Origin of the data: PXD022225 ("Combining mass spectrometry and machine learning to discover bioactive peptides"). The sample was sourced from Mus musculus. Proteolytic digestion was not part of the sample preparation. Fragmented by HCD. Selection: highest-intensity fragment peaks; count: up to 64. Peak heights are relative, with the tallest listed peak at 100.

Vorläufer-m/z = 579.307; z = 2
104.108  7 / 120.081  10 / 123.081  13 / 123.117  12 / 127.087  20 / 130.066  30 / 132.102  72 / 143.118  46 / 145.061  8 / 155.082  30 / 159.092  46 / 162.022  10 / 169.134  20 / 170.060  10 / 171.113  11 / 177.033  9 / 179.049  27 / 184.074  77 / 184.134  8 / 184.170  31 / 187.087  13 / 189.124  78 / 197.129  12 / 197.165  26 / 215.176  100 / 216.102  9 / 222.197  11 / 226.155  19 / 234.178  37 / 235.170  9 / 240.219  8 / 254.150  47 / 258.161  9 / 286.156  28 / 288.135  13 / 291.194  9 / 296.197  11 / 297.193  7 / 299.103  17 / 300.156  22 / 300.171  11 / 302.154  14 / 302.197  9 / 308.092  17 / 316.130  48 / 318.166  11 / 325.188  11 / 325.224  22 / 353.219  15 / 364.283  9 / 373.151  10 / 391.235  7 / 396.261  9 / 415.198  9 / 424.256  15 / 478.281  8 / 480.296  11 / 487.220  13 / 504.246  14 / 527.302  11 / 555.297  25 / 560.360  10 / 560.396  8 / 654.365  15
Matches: {"GPVVAMVWEGL": "confident"}
Modifications: none
Elemental formula: C54H84N12O14S
Theoretical neutral mass: 1156.5951 Da
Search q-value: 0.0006
Labelled peaks: 127.087 [a2]; 132.102 [y1]; 155.082 [b2]; 159.092 [immonium W]; 171.113 [y2-H2O]; 189.124 [y2]; 226.155 [a3]; 254.150 [b3]; 296.197 [int PVV]; 300.156 [y3-H2O]; 302.154 [int VAM]; 318.166 [y3]; 325.224 [a4]; 353.219 [b4]; 373.151 [int WEG]; 396.261 [a5]; 415.198 [int VWE]; 424.256 [b5]; 504.246 [y4]; 527.302 [a6]; 555.297 [b6]; 654.365 [b7]